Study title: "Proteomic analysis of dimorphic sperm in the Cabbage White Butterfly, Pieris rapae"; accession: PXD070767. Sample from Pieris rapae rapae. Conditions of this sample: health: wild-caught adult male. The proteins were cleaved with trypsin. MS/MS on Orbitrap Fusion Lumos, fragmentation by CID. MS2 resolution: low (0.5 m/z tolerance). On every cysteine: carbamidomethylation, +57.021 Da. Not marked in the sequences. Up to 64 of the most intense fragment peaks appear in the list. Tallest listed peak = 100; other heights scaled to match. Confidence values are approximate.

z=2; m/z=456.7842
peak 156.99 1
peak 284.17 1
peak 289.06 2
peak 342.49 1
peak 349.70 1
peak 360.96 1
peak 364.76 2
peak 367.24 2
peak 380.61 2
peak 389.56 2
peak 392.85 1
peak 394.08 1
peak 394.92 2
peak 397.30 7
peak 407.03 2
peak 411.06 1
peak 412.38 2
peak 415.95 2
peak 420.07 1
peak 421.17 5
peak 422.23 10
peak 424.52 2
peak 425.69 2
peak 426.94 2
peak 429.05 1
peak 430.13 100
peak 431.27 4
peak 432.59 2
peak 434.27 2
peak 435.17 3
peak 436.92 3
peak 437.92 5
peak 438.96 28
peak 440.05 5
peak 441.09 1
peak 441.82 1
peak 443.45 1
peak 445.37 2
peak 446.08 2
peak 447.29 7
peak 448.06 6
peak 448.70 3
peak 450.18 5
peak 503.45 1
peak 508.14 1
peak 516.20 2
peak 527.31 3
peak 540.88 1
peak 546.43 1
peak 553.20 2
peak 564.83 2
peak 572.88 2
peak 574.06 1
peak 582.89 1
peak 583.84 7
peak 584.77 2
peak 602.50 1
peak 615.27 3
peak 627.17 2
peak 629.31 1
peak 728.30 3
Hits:
1) LAIVQVGGR	0.90
Modified residues: none; Calculated mass: 911.5553 Da; Intensity explained: 5%; Backbone bonds with an ion: 4 of 8; Precursor neutral mass: 911.554 Da; Order not shown by the fragments: L1-A2, Q5-V6, G7-R9
Ion assignments: y3 (289.06), y6 (615.27), y7 (728.30), b4 (397.30)